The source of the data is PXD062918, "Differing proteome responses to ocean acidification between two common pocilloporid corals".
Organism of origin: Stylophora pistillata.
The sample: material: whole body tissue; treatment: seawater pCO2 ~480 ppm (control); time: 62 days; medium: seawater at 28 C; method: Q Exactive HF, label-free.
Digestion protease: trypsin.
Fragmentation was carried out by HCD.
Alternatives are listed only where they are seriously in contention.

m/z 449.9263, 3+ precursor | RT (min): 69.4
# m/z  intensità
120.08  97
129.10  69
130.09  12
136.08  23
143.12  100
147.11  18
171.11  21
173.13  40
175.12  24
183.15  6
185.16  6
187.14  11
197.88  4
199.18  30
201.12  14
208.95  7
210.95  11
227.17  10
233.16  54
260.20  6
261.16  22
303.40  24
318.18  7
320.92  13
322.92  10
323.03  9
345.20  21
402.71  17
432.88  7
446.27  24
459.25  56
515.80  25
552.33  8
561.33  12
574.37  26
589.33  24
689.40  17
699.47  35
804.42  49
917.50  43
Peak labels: 120.08 [immonium F]; 143.12 [a_2]; 171.11 [b_2]; 175.12 [y_1]; 199.18 [int(II-CO)]; 227.17 [int(II)]; 233.16 [int(LF-CO)]; 261.16 [int(LF)]; 318.18 [b_3]; 345.20 [y_6 2+]; 402.71 [y_7 2+]; 446.27 [y_4]; 459.25 [y_8 2+]; 515.80 [y_9 2+]; 574.37 [y_5]; 589.33 [y_10 2+]; 689.40 [y_6]; 804.42 [y_7]; 917.50 [y_8]
First choice: GLFIIDDKGTLR (99%)
Modifications: none
Elemental formula: C61H102N16O18
Theoretical neutral mass: 1346.7558 Da
Backbone bonds with an ion: 8 of 11
Measured neutral mass: 1346.757 Da